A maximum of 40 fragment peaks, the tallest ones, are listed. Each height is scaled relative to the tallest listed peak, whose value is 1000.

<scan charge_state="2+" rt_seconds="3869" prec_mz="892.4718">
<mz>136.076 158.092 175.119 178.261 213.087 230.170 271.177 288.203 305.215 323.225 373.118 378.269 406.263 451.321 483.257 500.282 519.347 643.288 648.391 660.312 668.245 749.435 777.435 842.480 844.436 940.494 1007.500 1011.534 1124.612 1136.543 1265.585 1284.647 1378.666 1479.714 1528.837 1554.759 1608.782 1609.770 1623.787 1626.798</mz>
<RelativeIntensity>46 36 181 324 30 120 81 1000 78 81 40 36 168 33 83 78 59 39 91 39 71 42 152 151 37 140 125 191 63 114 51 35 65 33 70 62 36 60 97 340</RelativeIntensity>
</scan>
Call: [TMTpro]-TIEEYAIC[Carbamidomethyl]PDLR, very likely, 90%
Modified residues: a TMTpro tag on the N-terminus and carbamidomethylation on C8; Chemical formula: C72[13C]7H127N17[15N]2O25S; Calculated monoisotopic mass: 1782.9147 Da; Intensity explained: 68%; Cleavages seen: 10 of 11; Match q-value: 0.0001; Protein: Phosphoglucomutase-like protein 5 (Pgm5, Q8BZF8); Neutral mass: 1782.929 Da
Interpreted peaks: y1+ (175.119); y2+ (288.203); y4+ (500.282); y5+ (660.312); y7+ (844.436); y8+ (1007.500); y9+ (1136.543); y10+ (1265.585); y11+ (1378.666); b1+ (406.263); b2+ (519.347); b3+ (648.391); b4+ (777.435); b5+ (940.494); b6+ (1011.534); b7+ (1124.612); b8+ (1284.647); y1-NH3+ (158.092); y2-NH3+ (271.177); y4-NH3+ (483.257); y5-NH3+ (643.288); a1+ (378.269); a4+ (749.435); internal PD (213.087); internal C[Carbamidomethyl]PD (373.118); immonium Y (136.076); tag ion (305.215)

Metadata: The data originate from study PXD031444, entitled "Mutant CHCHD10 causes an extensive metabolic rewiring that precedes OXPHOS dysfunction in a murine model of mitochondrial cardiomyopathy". Source species: Mus musculus. enzyme=trypsin. Note that the data were acquired on Orbitrap Fusion Lumos with HCD fragmentation.